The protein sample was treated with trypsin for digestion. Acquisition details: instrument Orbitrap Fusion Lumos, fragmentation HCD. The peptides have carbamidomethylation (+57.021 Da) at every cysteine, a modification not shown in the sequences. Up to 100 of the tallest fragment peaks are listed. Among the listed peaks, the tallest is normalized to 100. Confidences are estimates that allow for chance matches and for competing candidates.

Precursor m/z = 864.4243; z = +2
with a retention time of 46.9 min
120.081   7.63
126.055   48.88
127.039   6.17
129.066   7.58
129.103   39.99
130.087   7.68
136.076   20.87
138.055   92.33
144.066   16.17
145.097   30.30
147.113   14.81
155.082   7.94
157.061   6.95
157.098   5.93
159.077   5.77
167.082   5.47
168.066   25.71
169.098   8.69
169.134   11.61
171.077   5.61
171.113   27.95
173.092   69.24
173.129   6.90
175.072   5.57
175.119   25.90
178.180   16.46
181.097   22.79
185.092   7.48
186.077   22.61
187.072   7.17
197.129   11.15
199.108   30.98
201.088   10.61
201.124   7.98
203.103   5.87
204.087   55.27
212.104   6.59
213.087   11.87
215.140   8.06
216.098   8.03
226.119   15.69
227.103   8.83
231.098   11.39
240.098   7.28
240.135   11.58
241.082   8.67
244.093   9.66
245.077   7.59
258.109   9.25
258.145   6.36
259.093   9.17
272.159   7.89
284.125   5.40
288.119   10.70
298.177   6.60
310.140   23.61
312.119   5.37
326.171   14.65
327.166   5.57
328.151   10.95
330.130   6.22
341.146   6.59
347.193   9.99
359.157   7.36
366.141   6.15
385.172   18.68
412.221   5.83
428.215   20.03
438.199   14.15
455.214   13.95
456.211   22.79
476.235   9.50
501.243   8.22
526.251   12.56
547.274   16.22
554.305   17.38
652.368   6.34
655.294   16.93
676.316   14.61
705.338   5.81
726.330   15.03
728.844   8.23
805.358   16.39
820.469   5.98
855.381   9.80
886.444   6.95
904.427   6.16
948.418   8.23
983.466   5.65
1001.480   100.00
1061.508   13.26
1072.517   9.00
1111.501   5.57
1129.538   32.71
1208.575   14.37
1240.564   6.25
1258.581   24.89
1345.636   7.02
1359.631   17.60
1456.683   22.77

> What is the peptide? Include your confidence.
  TAVPTEGAPVEEAEAEK (confidence 99%)

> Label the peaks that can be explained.
mz,ion
147.113,y1
347.193,y3
476.235,y4
547.274,y5
676.316,y6
805.358,y7
904.427,y8
1001.480,y9
501.243,y9++
1072.517,y10
1129.538,y11
1258.581,y12
1359.631,y13
1456.683,y14
728.844,y14++
173.092,b2
272.159,b3
129.103,y1-H2O
130.087,y1-NH3
258.145,y2-H2O
983.466,y9-H2O
1240.564,y12-H2O
155.082,b2-H2O
145.097,a2
226.119,int. GAP
240.098,int. EGA-H2O
258.109,int. EGA
288.119,int. TEG
298.177,int. VPT
310.140,int. PTE-H2O
312.119,int. EEA-H2O
326.171,int. PVE
328.151,int. PTE
330.130,int. EEA
359.157,int. TEGA
385.172,int. PTEG
455.214,int. PVEE
456.211,int. PTEGA
526.251,int. PVEEA
655.294,int. PVEEAE